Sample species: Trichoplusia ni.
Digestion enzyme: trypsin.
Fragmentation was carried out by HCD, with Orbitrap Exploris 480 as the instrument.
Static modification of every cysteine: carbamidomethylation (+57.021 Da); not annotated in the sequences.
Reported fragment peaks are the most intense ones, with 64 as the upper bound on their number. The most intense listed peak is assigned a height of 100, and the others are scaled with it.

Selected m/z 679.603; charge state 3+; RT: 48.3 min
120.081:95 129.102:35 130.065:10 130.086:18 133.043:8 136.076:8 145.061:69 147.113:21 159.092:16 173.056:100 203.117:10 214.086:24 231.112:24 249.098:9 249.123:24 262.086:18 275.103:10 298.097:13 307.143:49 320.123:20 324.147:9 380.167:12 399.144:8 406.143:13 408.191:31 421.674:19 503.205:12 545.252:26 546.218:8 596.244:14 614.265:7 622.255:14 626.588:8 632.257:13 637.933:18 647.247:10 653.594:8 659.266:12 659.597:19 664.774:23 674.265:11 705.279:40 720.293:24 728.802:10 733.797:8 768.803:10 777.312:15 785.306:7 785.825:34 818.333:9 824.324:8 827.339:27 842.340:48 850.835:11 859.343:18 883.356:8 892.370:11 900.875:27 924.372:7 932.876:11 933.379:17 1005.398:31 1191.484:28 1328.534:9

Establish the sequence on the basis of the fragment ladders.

A precursor at m/z 679.603 with charge 3+ means a neutral mass of 2035.787 Da.

The y series goes from the C-terminus, and its starting value is water plus a proton (19.018):
y1 147.113: +128.095 = K
y2 307.143: +160.030 = C(+57.02)
y3 408.191: +101.048 = T
y4 545.252: +137.061 = H
y5 705.279: +160.027 = C(+57.02)
y6 842.340: +137.061 = H
y7 1005.398: +163.058 = Y
y8 1191.484: +186.086 = W
y9 1328.534: +137.050 = H
The last y ion falls 708.26 short of MH+, which corresponds to a gap (residues unknown)

b series, reading in from the N-terminus, initial value a proton (1.007):
b? 173.056: +172.049 = tentatively D + G, order unknown
b? 320.123: +147.067 = F

The complement of y 1328.534 lies 389.14 from b 320.123: a gap (residues unknown)

The steps fix <172.049>F<389.14>HWYHCHTCK, where a mass stands for residues that they leave open.

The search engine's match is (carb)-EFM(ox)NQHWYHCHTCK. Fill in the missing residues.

(carb)-E accounts for the 172.049 gap (calc. 172.048).
M(ox)NQ accounts for the 389.14 gap (calc. 389.137).
The peptide's calculated mass is 2035.788 Da.

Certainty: highly likely, 90%
Peaks accounted for: b1+ at 173.056; Imm-F at 120.081; a1+ at 145.061; y2+ at 307.143; y6+ at 842.340; y5+ at 705.279; y1-H2O+ at 129.102; y11++ at 785.825; y7+ at 1005.398; y3+ at 408.191; y8+ at 1191.484; y12-CH4SO++ at 827.339; y13-CH4SO++ at 900.875; y4+ at 545.252; y10-NH3++ at 720.293; y9++ at 664.774; y1+ at 147.113; b2+ at 320.123; y6++ at 421.674; y12++ at 859.343; y1-NH3+ at 130.086; int. M(ox)N at 262.086; y13++ M+1 at 933.379; Imm-W at 159.092; y11-NH3++ at 777.312; y13+++ at 622.255; y8++ at 596.244; int. HC at 298.097; int. NQH at 380.167; y7++ at 503.205; y12-NH3++ at 850.835; y13++ at 932.876; y10++ at 728.802; int. HW at 324.147; y9+ at 1328.534; y6-H2O+ at 824.324; Imm-Y at 136.076; int. CHT at 399.144; Imm-C(cam) at 133.043